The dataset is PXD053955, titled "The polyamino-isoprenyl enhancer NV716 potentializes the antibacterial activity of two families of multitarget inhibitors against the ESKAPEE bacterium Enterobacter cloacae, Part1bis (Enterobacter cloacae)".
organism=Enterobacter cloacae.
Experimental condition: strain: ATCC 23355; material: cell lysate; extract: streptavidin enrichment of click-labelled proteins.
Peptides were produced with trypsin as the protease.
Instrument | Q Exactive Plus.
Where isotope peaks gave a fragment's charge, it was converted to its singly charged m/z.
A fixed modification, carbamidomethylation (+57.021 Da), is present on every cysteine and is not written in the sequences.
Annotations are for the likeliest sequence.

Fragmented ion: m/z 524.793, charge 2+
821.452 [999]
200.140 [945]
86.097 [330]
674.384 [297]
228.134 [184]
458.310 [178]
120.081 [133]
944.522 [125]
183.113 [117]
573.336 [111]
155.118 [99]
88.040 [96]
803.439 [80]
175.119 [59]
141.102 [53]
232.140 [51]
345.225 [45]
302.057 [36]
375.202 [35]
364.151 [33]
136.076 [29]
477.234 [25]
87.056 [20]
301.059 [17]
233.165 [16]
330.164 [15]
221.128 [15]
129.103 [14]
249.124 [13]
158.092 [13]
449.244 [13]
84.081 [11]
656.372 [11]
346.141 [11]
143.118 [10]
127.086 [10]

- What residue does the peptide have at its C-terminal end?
  Arginine, written R.

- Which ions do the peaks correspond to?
  y1 +R at 175.119; y2 +G at 232.140; y3 +I at 345.225; y4 +L at 458.310; y5 +D at 573.336; y6 +T at 674.384; y7 +F at 821.452; b2 +NI at 228.134; b3 +F at 375.202; y1-NH3 at 158.092; y6-H2O at 656.372; y7-H2O at 803.439; a1 at 87.056; a2 at 200.140; int(FT-CO) at 221.128; int(FT) at 249.124; int(TDL) at 330.164; int(FTD-H2O) at 346.141; int(FTD) at 364.151; int(IFTD) at 477.234; immonium L/I at 86.097; immonium D at 88.040; immonium F at 120.081

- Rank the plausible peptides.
  NIFTDLIGR
Confidence: 99%
Could also be: none close

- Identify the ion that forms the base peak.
  What appears at m/z 821.452 is y7, namely the last 7 residues (FTDLIGR), charge 1+.

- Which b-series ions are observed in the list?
  b2 and b3.

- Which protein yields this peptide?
  Glycosyltransferase (HWQ14_12985, A0A7H8UFG2), residues 50 to 58.